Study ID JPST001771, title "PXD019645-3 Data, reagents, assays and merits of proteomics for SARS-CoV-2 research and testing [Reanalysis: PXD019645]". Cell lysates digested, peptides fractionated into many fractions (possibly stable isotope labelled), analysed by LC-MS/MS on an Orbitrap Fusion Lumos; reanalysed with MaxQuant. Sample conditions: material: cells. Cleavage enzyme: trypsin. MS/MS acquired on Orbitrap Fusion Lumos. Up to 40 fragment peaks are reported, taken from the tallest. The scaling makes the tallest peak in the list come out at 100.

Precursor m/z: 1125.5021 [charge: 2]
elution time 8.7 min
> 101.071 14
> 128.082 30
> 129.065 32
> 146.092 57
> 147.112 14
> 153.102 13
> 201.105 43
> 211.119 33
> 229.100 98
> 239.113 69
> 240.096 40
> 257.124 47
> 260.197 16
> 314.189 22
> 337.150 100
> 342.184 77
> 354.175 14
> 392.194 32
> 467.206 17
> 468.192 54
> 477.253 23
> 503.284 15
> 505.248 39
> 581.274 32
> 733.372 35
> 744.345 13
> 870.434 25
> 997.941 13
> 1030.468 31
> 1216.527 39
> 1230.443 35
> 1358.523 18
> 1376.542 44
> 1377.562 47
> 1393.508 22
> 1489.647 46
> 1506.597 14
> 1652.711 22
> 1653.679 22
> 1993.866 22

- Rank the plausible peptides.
  QQPMIYIC(cam)GEC(cam)HTENEIK
Chance of being right: 99%

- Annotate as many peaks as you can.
  a1: 101.071
y1: 147.112
int. PM-CO: 201.105
int. PM: 229.100
b2-H2O: 239.113
b2-NH3: 240.096
b2: 257.124
y2: 260.197
b3-NH3: 337.150
int. PMI: 342.184
b3: 354.175
b4-H2O: 467.206
b4-NH3: 468.192
y4: 503.284
int. PMIY: 505.248
b5-NH3: 581.274
y6: 733.372
b6-NH3: 744.345
y7: 870.434
y8: 1030.468
y10: 1216.527
y11-H2O: 1358.523
y11: 1376.542
y12: 1489.647
y13: 1652.711
y16: 1993.866

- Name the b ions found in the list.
  b2 and b3.

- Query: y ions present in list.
  y1, y2, y4, y6, y7, y8, y10, y11, y12, y13 and y16.